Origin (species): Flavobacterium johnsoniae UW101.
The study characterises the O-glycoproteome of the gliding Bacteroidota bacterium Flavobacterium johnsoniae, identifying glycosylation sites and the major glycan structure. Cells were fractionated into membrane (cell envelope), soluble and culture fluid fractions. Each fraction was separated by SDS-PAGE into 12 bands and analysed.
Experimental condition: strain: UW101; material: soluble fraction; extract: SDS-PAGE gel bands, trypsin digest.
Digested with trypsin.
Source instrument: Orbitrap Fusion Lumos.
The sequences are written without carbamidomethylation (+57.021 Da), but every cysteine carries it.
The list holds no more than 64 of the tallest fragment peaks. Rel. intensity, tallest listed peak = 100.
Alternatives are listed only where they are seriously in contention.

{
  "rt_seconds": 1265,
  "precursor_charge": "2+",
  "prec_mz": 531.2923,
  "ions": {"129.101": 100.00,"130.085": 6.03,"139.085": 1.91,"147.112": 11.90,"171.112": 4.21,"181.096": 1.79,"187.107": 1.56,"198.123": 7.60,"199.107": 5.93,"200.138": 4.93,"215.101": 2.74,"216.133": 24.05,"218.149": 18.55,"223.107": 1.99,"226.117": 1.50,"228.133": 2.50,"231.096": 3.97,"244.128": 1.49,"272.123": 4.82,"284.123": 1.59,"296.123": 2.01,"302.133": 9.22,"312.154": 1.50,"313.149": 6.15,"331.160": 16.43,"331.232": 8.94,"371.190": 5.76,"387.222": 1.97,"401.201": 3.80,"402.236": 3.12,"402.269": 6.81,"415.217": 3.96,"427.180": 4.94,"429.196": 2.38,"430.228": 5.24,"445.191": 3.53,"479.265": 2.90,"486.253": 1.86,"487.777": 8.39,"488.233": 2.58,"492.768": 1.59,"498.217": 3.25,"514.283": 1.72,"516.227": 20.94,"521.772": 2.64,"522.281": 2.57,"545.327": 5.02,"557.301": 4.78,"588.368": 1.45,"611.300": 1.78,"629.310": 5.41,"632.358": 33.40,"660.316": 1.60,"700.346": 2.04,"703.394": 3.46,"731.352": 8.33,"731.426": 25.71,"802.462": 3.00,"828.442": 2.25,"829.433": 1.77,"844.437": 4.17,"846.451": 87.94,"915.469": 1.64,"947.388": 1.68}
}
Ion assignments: 129.101 -> y1-H2O, 846.451 -> y8, 632.358 -> y6, 731.426 -> y7, 216.133 -> b2, 218.149 -> y2, 331.160 -> b3, 147.112 -> y1, 302.133 -> internal DVS, 331.232 -> y3, 487.777 -> y9++, 731.352 -> b7, 198.123 -> b2-H2O, 402.269 -> y4, 313.149 -> b3-H2O, 130.085 -> y1-NH3, 199.107 -> b2-NH3, 430.228 -> b4, 545.327 -> y5, 200.138 -> y2-H2O, 844.437 -> b8, 231.096 -> internal SE[Methyl], 415.217 -> y8-NH3++, 401.201 -> internal VSE[Methyl]A, 445.191 -> internal DVSE[Methyl], 402.236 -> a4, 479.265 -> y9-NH3++, 215.101 -> internal DV, 828.442 -> y8-H2O, 829.433 -> y8-NH3, 915.469 -> b9, 660.316 -> b6, 284.123 -> internal DVS-H2O, 187.107 -> internal VS, 244.128 -> internal KD
Putative peptide: SKDVSE[Methyl]AIAK 90%
Modifications: methylation on E6
Calculated mass: 1060.5764 Da
Matched intensity: 82%
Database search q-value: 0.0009
From protein: Small ribosomal subunit protein uS5 (rpsE, A5FN04)
Order not shown by the fragments: none